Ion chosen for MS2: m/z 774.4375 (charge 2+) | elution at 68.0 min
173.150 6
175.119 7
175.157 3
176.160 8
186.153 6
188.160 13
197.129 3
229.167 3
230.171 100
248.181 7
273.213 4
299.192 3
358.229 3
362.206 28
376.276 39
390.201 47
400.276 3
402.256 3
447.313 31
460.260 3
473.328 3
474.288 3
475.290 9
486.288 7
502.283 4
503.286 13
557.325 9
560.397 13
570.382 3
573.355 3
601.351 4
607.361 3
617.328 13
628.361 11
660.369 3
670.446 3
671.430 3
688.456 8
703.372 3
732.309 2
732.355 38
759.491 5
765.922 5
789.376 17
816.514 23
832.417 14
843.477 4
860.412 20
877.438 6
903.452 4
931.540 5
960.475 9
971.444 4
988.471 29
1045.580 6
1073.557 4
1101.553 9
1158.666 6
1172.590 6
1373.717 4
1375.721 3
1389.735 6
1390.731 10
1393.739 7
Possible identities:
- (+229.16)-C(+57.02)LNDGAQIAK(+229.16) (prob. 99%)
Modifications: a TMT 6/10/11-plex tag on the N-terminus, carbamidomethylation on C1 and a TMT 6/10/11-plex tag on K10
Elemental formula: C60[13C]8H116N16[15N]2O20S
Calculated mass: 1546.8543 Da
Precursor mass error: +4.0 ppm
Matched intensity: 74%
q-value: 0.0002
From protein: Hyaluronan and proteoglycan link protein 1 (Hapln1, Q9QUP5)
Position in protein: 281-290
Species: Mus musculus
Precursor neutral mass: 1546.860 Da
Residues whose order the peaks leave open: none
Annotated peaks:
173.150 6 ?
175.119 7 ?
175.157 3 ?
176.160 8 ?
186.153 6 ?
188.160 13 ?
197.129 3 ?
229.167 3 ?
230.171 100 intact tag
248.181 7 ?
273.213 4 ?
299.192 3 ?
358.229 3 ?
362.206 28 a1
376.276 39 y1
390.201 47 b1
400.276 3 ?
402.256 3 ?
447.313 31 y2
460.260 3 ?
473.328 3 ?
474.288 3 ?
475.290 9 a2
486.288 7 ?
502.283 4 ?
503.286 13 b2
557.325 9 ?
560.397 13 y3
570.382 3 ?
573.355 3 ?
601.351 4 ?
607.361 3 ?
617.328 13 b3
628.361 11 ?
660.369 3 ?
670.446 3 y4-H2O
671.430 3 y4-NH3
688.456 8 y4
703.372 3 ?
732.309 2 ?
732.355 38 b4
759.491 5 y5
765.922 5 precursor-NH3^2
789.376 17 b5
816.514 23 y6
832.417 14 a6
843.477 4 ?
860.412 20 b6
877.438 6 ?
903.452 4 ?
931.540 5 y7
960.475 9 a7
971.444 4 b7-NH3
988.471 29 b7
1045.580 6 y8
1073.557 4 a8
1101.553 9 b8
1158.666 6 y9
1172.590 6 b9
1373.717 4 ?
1375.721 3 ?
1389.735 6 ?
1390.731 10 ?
1393.739 7 ?

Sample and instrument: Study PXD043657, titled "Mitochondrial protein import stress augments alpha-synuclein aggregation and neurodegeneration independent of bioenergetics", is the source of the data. Material from Mus musculus was analysed. Digestion was done with trypsin. Recorded on Orbitrap Fusion Lumos.